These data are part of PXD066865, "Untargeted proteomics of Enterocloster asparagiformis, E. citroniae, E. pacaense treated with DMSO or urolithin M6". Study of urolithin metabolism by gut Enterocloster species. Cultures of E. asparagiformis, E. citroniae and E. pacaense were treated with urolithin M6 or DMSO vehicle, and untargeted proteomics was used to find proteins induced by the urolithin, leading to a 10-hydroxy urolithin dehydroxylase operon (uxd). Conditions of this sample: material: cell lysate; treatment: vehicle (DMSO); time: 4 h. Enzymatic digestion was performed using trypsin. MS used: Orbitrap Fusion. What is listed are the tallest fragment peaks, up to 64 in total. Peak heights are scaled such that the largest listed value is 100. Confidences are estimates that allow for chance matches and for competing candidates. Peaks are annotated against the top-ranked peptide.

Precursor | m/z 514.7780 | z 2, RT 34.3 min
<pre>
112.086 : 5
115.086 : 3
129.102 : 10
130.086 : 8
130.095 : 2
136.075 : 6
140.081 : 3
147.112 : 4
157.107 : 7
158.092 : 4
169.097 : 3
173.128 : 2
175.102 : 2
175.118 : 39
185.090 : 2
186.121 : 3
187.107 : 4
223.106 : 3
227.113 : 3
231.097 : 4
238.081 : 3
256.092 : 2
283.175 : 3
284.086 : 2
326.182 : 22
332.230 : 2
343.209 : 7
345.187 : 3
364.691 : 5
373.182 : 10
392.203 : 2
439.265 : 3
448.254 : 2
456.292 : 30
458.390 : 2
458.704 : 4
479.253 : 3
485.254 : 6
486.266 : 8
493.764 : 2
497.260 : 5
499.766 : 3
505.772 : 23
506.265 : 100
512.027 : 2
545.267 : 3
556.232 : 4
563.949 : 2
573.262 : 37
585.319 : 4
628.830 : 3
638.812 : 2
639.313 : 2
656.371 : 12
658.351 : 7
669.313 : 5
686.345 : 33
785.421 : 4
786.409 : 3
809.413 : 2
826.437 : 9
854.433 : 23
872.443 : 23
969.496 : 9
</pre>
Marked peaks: 112.086 R-NH3 immonium | 157.107 y(1)-H2O | 158.092 y(1)-NH3 | 169.097 internal PA | 175.118 y(1) | 227.113 b(2)-NH3 | 326.182 y(3)-NH3 | 343.209 y(3) | 345.187 a(3) | 373.182 b(3) | 392.203 b(7)²⁺ | 439.265 y(4)-NH3 | 456.292 y(4) | 505.772 prec-H2O²⁺ | 506.265 prec-NH3²⁺ | 545.267 a(5) | 556.232 b(5)-NH3 | 573.262 b(5) | 656.371 y(6) | 658.351 a(6) | 669.313 b(6)-NH3 | 686.345 b(6) | 785.421 y(7) | 826.437 a(8) | 854.433 b(8) | 872.443 y(8)
Putative IDs:
1. RSEAELPAR (firm, 99%)
Modifications: none
Calculated mass: 1027.5411 Da
Error: +0.4 ppm
Bond coverage: 7 of 8
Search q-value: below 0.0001
Neutral mass: 1027.541 Da
Order not fixed by the main ion series: A4-E5